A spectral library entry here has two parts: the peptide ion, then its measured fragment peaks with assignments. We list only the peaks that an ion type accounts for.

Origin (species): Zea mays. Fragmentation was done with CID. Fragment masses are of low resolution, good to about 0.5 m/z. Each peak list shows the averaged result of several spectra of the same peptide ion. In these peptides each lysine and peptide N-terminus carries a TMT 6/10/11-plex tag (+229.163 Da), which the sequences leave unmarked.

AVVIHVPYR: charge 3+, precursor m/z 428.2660
• mz:175.17, h:81, assignment:y1
• mz:336.34, h:195, assignment:y5++
• mz:375.42, h:937, assignment:b5++
• mz:392.71, h:21, assignment:y6++
• mz:400.38, h:77, assignment:b2
• mz:435.33, h:539, assignment:y3
• mz:436.35, h:95, assignment:y3 isotope
• mz:499.38, h:276, assignment:b3
• mz:500.45, h:50, assignment:b3 isotope
• mz:534.39, h:499, assignment:y4
• mz:535.43, h:92, assignment:y4 isotope
• mz:612.40, h:999, assignment:b4
• mz:613.48, h:184, assignment:b4 isotope
• mz:671.43, h:129, assignment:y5
• mz:672.51, h:28, assignment:y5 isotope
• mz:749.56, h:26, assignment:b5
How sure: near certain

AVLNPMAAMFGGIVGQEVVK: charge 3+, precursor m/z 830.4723
• mz:376.35, h:322, assignment:y1
• mz:377.43, h:29, assignment:y1 isotope
• mz:475.52, h:163, assignment:y2
• mz:513.29, h:45, assignment:b3
• mz:574.44, h:116, assignment:y3
• mz:627.34, h:57, assignment:b4
• mz:638.15, h:131, assignment:b10++
• mz:667.02, h:71, assignment:b11++
• mz:695.34, h:404, assignment:b12++
• mz:703.61, h:48, assignment:y4
• mz:751.90, h:999, assignment:b13++
• mz:801.29, h:129, assignment:b14++
• mz:888.52, h:225, assignment:y6
• mz:889.51, h:80, assignment:y6 isotope
• mz:926.59, h:50, assignment:b7
• mz:927.50, h:25, assignment:b7 isotope
• mz:958.40, h:233, assignment:b17++
• mz:987.58, h:120, assignment:y7
• mz:997.57, h:52, assignment:b8
• mz:1008.48, h:361, assignment:b18++
• mz:1057.99, h:483, assignment:b19++
• mz:1128.51, h:69, assignment:b9
• mz:1129.59, h:38, assignment:b9 isotope
• mz:1275.55, h:66, assignment:b10
• mz:1332.54, h:24, assignment:b11
• mz:1502.75, h:85, assignment:b13
How sure: near certain

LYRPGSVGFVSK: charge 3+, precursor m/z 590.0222
• mz:331.89, h:92, assignment:b3++
• mz:343.33, h:99, assignment:b1
• mz:376.28, h:314, assignment:y1
• mz:463.31, h:999, assignment:y2
• mz:464.43, h:156, assignment:y2 isotope
• mz:506.41, h:133, assignment:b2
• mz:530.33, h:149, assignment:b8++
• mz:553.79, h:244, assignment:y9++
• mz:562.56, h:366, assignment:y3
• mz:563.54, h:106, assignment:y3 isotope
• mz:603.93, h:165, assignment:b9++
• mz:645.46, h:251, assignment:b3-NH3
• mz:653.59, h:198, assignment:b10++
• mz:697.23, h:224, assignment:b11++
• mz:709.52, h:178, assignment:y4
• mz:713.48, h:242, assignment:y11++
• mz:766.38, h:341, assignment:y5
• mz:767.55, h:162, assignment:y5 isotope
• mz:865.61, h:86, assignment:y6
• mz:1106.57, h:111, assignment:y9
How sure: near certain

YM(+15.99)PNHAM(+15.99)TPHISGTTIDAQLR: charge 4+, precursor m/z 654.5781
• mz:444.90, h:420, assignment:b5++
• mz:480.40, h:284, assignment:b6++
• mz:487.34, h:633, assignment:y4
• mz:587.75, h:194, assignment:y11++
• mz:602.39, h:719, assignment:y5
• mz:603.41, h:259, assignment:y5 isotope
• mz:622.48, h:976, assignment:y17+++
• mz:715.46, h:503, assignment:y6
• mz:721.28, h:999, assignment:b10++
• mz:816.43, h:384, assignment:y7
• mz:917.54, h:226, assignment:y8
• mz:974.48, h:454, assignment:y9
• mz:975.66, h:202, assignment:y9 isotope
• mz:1061.56, h:739, assignment:y10
How sure: near certain

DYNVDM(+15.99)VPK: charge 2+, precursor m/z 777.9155
• mz:345.27, h:150, assignment:b1
• mz:473.36, h:999, assignment:y2
• mz:474.42, h:92, assignment:y2 isotope
• mz:622.41, h:178, assignment:b3
• mz:719.42, h:377, assignment:y4
• mz:720.36, h:78, assignment:y4 isotope
• mz:721.37, h:232, assignment:b4
• mz:834.60, h:120, assignment:y5
• mz:836.34, h:951, assignment:b5
• mz:837.44, h:140, assignment:b5 isotope
• mz:983.38, h:189, assignment:b6
• mz:1082.48, h:225, assignment:b7
• mz:1083.52, h:59, assignment:b7 isotope
How sure: near certain